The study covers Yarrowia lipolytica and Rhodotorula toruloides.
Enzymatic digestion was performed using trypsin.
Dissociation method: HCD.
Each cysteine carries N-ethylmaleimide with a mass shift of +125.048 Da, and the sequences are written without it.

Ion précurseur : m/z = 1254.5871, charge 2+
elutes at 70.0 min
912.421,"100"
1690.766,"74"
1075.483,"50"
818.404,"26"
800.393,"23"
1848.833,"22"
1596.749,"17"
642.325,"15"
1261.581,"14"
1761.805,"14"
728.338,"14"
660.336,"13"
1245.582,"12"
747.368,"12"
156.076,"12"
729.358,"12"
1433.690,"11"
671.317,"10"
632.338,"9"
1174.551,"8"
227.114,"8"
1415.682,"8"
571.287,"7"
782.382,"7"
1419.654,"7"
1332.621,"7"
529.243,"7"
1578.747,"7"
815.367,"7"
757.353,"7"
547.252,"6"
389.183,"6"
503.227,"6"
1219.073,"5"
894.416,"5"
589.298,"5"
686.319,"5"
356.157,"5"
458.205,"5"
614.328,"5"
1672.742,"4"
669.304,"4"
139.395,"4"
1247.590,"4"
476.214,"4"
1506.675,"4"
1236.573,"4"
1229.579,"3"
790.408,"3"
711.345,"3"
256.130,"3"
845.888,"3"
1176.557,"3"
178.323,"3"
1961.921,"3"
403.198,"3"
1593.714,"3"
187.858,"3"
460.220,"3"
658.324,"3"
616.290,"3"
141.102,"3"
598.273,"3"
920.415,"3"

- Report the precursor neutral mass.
  Neutral mass: 2507.160 Da; formula: (m/z − 1.00728) × 2.

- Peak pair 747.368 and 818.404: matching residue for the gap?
  The interval measures 71.036 and matches alanine (A), residue mass 71.037.

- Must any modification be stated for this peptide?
  Nope.

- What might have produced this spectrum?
  APSFGSISAPSSSASVYPSGPAFEAH - 99%

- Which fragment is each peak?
  141.102 (a2); 156.076 (y1); 227.114 (y2); 256.130 (b3); 356.157 (y3); 389.183 (internal PSFG); 403.198 (b4); 460.220 (b5); 476.214 (internal PSFGS); 503.227 (y4); 529.243 (b6-H2O); 547.252 (b6); 589.298 (internal PSFGSI); 632.338 (a7); 642.325 (b7-H2O); 660.336 (b7); 671.317 (y6); 728.338 (y7); 729.358 (b8-H2O); 747.368 (b8); 790.408 (a9); 800.393 (b9-H2O); 815.367 (y8); 818.404 (b9); 845.888 (y17++); 894.416 (y9-H2O); 912.421 (y9); 1075.483 (y10); 1174.551 (y11); 1176.557 (b13); 1219.073 (y25++); 1229.579 (b14-H2O); 1245.582 (prec-H2O++); 1247.590 (b14); 1261.581 (y12); 1332.621 (y13); 1415.682 (b16-H2O); 1419.654 (y14); 1433.690 (b16); 1506.675 (y15); 1578.747 (b17-H2O); 1593.714 (y16); 1596.749 (b17); 1672.742 (y17-H2O); 1690.766 (y17); 1761.805 (y18); 1848.833 (y19); 1961.921 (y20)

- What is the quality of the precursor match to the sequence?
  Theory gives m/z 1254.5875; the error is then -0.3 ppm.

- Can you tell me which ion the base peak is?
  Ion y9 is the peak at m/z 912.421: the last 9 residues (PSGPAFEAH), charge 1+.

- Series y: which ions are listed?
  y1, y2, y3, y4, y6, y7, y8, y9, y10, y11, y12, y13, y14, y15, y16, y17, y18, y19, y20 and y25.

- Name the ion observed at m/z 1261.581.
  That peak, m/z 1261.581, is y12: the last 12 residues (SVYPSGPAFEAH), charge 1+.